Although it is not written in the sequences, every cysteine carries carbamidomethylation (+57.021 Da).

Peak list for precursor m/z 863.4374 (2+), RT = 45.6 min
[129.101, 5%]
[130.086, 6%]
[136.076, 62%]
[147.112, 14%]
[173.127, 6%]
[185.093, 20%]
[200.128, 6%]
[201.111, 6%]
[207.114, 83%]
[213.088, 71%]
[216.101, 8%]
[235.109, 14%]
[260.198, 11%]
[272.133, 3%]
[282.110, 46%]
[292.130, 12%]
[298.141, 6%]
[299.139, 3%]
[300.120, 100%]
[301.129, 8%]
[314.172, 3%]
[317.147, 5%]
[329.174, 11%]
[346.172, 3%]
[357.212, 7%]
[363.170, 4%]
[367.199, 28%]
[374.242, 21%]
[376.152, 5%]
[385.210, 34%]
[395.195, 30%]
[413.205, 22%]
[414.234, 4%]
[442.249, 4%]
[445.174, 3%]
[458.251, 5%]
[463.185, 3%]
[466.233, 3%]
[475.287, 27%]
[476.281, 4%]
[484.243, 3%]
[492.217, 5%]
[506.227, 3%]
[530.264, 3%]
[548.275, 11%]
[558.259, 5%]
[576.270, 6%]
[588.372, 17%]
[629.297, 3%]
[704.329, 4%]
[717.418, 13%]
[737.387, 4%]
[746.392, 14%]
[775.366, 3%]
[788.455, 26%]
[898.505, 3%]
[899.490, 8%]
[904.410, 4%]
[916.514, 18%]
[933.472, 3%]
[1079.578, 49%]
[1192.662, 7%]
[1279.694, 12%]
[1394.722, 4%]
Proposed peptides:
#1 AYPDSIYQAELTNIK (prob. 0.99)
Theoretical neutral mass: 1724.8621 Da
Precursor error: -1.1 ppm
Explained intensity: 77%
Cleavages seen: 13 of 14
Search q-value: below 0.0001
Measured neutral mass: 1724.860 Da
Residues whose order the peaks leave open: A1-Y2
What each peak is: y1-H2O = 129.101; y1-NH3 = 130.086; imm Y = 136.076; y1 = 147.112; internal-PD-CO = 185.093; a2 = 207.114; internal-PD = 213.088; b2 = 235.109; y2 = 260.198; internal-PDS-H2O = 282.110; internal-YQ = 292.130; internal-PDS = 300.120; internal-AEL = 314.172; y3-NH3 = 357.212; internal-YQA = 363.170; y3 = 374.242; internal-YPD = 376.152; internal-PDSI = 413.205; internal-YPDS = 463.185; y4 = 475.287; internal-PDSIY = 576.270; y5 = 588.372; b6-H2O = 629.297; internal-PDSIYQ = 704.329; y6 = 717.418; y13-H2O 2+ = 737.387; y13 2+ = 746.392; y7 = 788.455; y8-H2O = 898.505; y8-NH3 = 899.490; y8 = 916.514; y9 = 1079.578; y10 = 1192.662; y11 = 1279.694; y12 = 1394.722

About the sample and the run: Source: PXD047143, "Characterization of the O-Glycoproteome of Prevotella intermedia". The material is from Prevotella intermedia ATCC 25611 = DSM 20706. Conditions of this sample: strain: ATCC 25611. Protein cleavage by trypsin. Instrument | Orbitrap Fusion Lumos.